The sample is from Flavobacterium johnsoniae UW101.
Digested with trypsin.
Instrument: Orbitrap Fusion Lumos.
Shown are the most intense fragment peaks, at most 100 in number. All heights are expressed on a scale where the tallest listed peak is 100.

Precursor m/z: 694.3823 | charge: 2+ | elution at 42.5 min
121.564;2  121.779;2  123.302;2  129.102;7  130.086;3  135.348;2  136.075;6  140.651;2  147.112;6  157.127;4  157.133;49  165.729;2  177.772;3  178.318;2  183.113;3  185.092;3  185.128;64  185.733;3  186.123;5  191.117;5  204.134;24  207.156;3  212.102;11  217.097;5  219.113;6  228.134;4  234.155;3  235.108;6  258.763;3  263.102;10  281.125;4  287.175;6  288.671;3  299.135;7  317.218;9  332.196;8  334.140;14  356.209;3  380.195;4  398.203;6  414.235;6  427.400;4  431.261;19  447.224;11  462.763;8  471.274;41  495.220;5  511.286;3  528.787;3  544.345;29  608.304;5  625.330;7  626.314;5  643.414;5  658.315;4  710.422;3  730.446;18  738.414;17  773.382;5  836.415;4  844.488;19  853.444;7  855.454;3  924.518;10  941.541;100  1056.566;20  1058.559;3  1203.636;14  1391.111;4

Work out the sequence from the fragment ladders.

With a charge of 2+, the precursor at m/z 694.3823 amounts to 1386.750 Da as a neutral molecule.

y series from the C-terminal end, starting value H2O + H+ (19.018):
y1 147.112: +128.094 = K
y2 204.134: +57.022 = G
y3 317.218: +113.084 = L/I
y4 431.261: +114.043 = N
y5 544.345: +113.084 = L/I
y6 643.414: +99.069 = V
y7 730.446: +87.032 = S
y8 844.488: +114.042 = N
y9 941.541: +97.053 = P
y10 1056.566: +115.025 = D
y11 1203.636: +147.070 = F
What is left from the last y ion to MH+: 184.12 = possibly A + L/I (order not shown)

b series, N-terminal residue first, counted from a proton (1.007):
b2 185.128: +184.121 = possibly A + L/I (order not shown)
b3 332.196: +147.068 = F
b4 447.224: +115.028 = D
b6 658.315: +211.091 = possibly N + P (order not shown)

That gives <gap 184.121>FDPNSVLNLGK; these steps do not settle the rest. I and L are not distinguished.

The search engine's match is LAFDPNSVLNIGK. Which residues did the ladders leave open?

Gap 184.121 -> LA (184.121)
Calculated mass 1386.751 Da; observed 1386.750 Da.

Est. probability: 99%
Assignments:
ion	m/z
y1	147.112
y2	204.134
y3	317.218
y4	431.261
y5	544.345
y6	643.414
y7	730.446
y8	844.488
y9	941.541
y9++	471.274
y10	1056.566
y10++	528.787
y11	1203.636
b2	185.128
b3	332.196
b4	447.224
b6	658.315
y1-H2O	129.102
y1-NH3	130.086
y2-H2O	186.123
y4-NH3	414.235
y9-NH3	924.518
y9-NH3++	462.763
a2	157.133
internal AF-CO	191.117
internal PN	212.102
internal AF	219.113
internal LN	228.134
internal FD-CO	235.108
internal FD	263.102
internal PNS-H2O	281.125
internal PNS	299.135
internal AFD	334.140
internal PNSV	398.203
internal PNSVL	511.286
internal PNSVLN	625.330